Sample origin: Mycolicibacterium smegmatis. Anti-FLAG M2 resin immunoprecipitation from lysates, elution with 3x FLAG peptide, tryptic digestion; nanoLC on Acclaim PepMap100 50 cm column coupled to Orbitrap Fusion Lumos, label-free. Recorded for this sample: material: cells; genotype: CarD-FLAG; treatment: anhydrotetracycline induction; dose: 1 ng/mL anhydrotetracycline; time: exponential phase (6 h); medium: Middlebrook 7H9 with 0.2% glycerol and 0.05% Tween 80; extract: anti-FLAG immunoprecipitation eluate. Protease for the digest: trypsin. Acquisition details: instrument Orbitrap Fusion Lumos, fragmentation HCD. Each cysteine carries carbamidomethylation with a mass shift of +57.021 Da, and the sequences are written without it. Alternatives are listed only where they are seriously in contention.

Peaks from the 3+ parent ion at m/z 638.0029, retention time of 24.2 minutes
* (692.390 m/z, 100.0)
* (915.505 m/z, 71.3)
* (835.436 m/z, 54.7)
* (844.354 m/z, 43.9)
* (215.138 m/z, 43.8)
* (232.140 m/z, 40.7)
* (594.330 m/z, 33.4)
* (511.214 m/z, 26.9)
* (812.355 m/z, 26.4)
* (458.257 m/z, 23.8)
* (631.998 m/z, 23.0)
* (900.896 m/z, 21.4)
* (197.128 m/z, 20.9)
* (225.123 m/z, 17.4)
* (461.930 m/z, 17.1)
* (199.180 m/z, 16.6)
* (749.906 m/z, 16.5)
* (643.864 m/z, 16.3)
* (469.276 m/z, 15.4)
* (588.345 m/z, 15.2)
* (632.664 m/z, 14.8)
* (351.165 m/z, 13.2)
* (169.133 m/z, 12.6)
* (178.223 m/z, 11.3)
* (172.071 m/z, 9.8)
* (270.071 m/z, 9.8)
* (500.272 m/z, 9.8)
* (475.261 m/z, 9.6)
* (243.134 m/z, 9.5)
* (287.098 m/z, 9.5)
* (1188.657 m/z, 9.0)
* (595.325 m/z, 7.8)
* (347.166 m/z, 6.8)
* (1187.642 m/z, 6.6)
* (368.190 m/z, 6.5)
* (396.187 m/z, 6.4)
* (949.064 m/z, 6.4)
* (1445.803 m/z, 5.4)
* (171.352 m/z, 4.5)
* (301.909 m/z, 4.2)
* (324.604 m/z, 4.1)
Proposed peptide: ELGNDPVSGKPMVIKDGR [0.99]
Modifications: none
Molecular formula: C81H138N24O27S
Calculated monoisotopic mass: 1910.9884 Da
Mass error: -0.8 ppm
Matched intensity: 71%
Cleavages seen: 10 of 17
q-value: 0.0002
Protein match: DNA topoisomerase 1 (topA, A0R5D9)
Measured neutral mass: 1910.987 Da
Order not fixed by the main ion series: E1-L2, G3-N4, S8-K10, P11-V13, G17-R18
Assignments: 169.133 internal PV-CO, 172.071 internal GN, 197.128 internal PV, 215.138 a2+, 225.123 b2-H2O+, 232.140 y2+, 243.134 b2+, 287.098 internal GND, 347.166 y3+, 396.187 b4-H2O+, 458.257 y8++, 469.276 internal PVSGK, 475.261 y4+, 511.214 b5-H2O+, 588.345 y5+, 594.330 y11++, 631.998 prec-H2O+++, 643.864 y12++, 692.390 y13++, 749.906 y14++, 835.436 y16++, 915.505 y8+